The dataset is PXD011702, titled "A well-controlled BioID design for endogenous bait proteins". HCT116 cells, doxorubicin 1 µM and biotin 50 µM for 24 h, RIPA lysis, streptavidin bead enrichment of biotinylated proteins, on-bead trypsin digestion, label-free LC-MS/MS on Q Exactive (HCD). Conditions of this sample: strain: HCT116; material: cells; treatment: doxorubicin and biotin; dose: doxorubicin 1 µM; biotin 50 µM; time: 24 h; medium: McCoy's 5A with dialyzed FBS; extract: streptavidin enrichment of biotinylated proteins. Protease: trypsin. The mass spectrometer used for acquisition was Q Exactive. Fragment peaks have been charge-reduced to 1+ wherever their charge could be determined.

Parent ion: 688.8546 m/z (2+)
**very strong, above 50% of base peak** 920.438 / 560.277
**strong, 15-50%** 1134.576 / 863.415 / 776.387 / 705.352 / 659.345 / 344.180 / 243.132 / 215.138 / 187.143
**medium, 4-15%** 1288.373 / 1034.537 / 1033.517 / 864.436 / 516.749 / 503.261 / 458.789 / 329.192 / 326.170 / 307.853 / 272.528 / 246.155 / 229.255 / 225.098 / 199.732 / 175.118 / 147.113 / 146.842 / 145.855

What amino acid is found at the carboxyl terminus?
Arginine, symbol R.

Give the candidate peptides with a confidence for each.
LETLGSASTSTPGR
Assignment confidence: confident

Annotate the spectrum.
{"y1": 175.118, "a2": 215.138, "b2": 243.132, "b3-H2O": 326.170, "y3": 329.192, "b3": 344.180, "y7": 705.352, "y8": 776.387, "y9": 863.415, "y10": 920.438, "y11": 1033.517, "y12": 1134.576}